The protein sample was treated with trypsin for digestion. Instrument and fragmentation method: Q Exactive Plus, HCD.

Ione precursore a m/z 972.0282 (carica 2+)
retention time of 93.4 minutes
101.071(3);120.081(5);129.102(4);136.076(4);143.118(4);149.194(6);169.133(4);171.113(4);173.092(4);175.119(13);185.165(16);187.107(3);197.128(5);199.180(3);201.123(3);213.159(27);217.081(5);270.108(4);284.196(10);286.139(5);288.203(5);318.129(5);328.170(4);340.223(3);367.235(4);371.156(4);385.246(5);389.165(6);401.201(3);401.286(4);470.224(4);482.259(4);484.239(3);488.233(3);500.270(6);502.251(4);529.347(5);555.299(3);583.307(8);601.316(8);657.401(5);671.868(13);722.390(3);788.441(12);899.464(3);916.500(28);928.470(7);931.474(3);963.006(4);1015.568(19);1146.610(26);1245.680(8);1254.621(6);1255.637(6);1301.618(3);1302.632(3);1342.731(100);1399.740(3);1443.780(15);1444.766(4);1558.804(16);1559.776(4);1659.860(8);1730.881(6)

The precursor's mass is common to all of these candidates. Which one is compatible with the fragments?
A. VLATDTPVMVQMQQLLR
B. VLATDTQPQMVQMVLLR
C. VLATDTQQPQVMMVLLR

(A)

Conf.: 99%
Ion assignments:
ion	m/z
Q immonium	101.07
internal PV-28	169.13
internal AT	173.09
y1	175.12
a2	185.17
internal PV	197.13
b2	213.16
internal TD	217.08
b3	284.20
y2	288.20
internal TDT	318.13
internal PVM	328.17
b4-18	367.24
b4	385.25
internal ATDT	389.17
internal LATD	401.20
y3	401.29
b5-18	482.26
b5	500.27
y4	529.35
b6-18	583.31
b6	601.32
y5	657.40
y11(2+)	671.87
y12(2+)	722.39
y6	788.44
y7	916.50
b9	928.47
y8	1015.57
y9	1146.61
y10	1245.68
y11	1342.73
y12	1443.78
y13	1558.80
y14	1659.86
y15	1730.88